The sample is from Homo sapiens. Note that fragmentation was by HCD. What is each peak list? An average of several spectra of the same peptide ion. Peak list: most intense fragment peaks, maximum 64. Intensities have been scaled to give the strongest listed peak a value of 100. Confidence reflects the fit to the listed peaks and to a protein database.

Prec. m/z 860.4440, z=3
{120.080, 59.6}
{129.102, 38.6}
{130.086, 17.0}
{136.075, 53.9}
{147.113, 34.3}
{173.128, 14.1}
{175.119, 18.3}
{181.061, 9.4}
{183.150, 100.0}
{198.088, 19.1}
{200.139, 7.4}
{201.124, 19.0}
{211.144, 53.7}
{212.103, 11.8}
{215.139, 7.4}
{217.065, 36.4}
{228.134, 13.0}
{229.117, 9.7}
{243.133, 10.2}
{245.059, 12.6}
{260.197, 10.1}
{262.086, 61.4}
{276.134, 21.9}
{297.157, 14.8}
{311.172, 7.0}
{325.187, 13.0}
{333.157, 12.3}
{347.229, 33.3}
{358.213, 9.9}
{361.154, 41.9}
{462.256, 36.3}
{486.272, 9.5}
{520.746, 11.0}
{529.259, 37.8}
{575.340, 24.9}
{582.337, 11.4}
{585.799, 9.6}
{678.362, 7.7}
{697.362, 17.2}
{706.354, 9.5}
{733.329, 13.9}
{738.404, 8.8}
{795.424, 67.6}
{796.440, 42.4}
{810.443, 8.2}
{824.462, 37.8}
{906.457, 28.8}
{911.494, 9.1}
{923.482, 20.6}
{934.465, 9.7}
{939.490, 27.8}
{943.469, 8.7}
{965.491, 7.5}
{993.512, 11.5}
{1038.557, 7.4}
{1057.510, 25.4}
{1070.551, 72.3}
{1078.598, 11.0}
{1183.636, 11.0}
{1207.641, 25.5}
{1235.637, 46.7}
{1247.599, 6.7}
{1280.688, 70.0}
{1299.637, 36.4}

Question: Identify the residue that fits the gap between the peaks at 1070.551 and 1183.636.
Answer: The separation is 113.085, consistent with leucine or isoleucine (L/I) at residue mass 113.084.

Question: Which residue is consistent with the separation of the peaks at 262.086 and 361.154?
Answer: Gap: 99.068 | Match: valine (V) | Residue mass: 99.068

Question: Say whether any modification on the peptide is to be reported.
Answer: Yes. To be listed: oxidation on M1.

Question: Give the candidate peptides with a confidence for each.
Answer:
  M[Oxidation]NVDTRPINLEPIFQGYIDSLK, 99%

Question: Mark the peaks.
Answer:
int(PI-CO) 183.150
y9 1070.551
y11 1280.688
y7 795.424
b2 262.086
immonium F 120.080
immonium Y 136.075
int(PI) 211.144
b11-CH4SO 1235.637
y7 13C 796.440
b3 361.154
y1-H2O 129.102
b9²⁺ 529.259
b11 1299.637
y4 462.256
y1 147.113
y3 347.229
y8-NH3 906.457
y21-H2O²⁺ 1207.641
b9 1057.510
y5 575.340
int(FQ) 276.134
y8 923.482
b2-CH4SO 198.088
int(SL) 201.124
y1-NH3 130.086
b3-CH4SO 297.157
int(SL-CO) 173.128
b6 733.329
int(IN) 228.134
int(PIN) 325.187
b2-NH3 245.059
a3 333.157
b9-CH4SO 993.512
b9-NH3²⁺ 520.746
y10 1183.636
int(LE) 243.133
y2 260.197
int(PIF) 358.213
int(ID) 229.117
b10²⁺ 585.799
int(PIFQGY) 706.354
int(PIFQ) 486.272
y6 738.404
b8 943.469
int(IN-CO) 200.139
int(LE-CO) 215.139